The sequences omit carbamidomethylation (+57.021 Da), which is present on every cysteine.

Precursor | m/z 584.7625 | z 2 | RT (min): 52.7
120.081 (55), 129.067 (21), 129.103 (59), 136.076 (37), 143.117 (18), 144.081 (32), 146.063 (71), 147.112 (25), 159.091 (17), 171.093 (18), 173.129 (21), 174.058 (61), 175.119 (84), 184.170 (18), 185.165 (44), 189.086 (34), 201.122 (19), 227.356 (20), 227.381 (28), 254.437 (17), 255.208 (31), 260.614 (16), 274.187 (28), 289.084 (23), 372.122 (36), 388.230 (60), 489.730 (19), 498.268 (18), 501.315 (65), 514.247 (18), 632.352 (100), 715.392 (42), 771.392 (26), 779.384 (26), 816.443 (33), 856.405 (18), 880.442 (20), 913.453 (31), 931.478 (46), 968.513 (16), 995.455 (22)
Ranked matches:
  [Acetyl]-MDTM[Oxidation]MLNVR | 0.98
Monoisotopic mass: 1167.5086 Da | Mass error: +1.5 ppm | Order not shown by the fragments: none
Peak annotations:
146.063  a1
174.058  b1
175.119  y1
274.187  y2
289.084  b2
372.122  b3-H2O
388.230  y3
489.730  y8-NH3²⁺
501.315  y4
632.352  y5
715.392  y6-CH4SO
779.384  y6
816.443  y7-CH4SO
880.442  y7
995.455  y8

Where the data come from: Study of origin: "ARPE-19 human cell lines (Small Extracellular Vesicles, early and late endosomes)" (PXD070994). Material from Homo sapiens was analysed. Sample conditions: strain: ARPE-19; material: small extracellular vesicles. Proteolysis: trypsin. The peptides were measured on Q Exactive HF.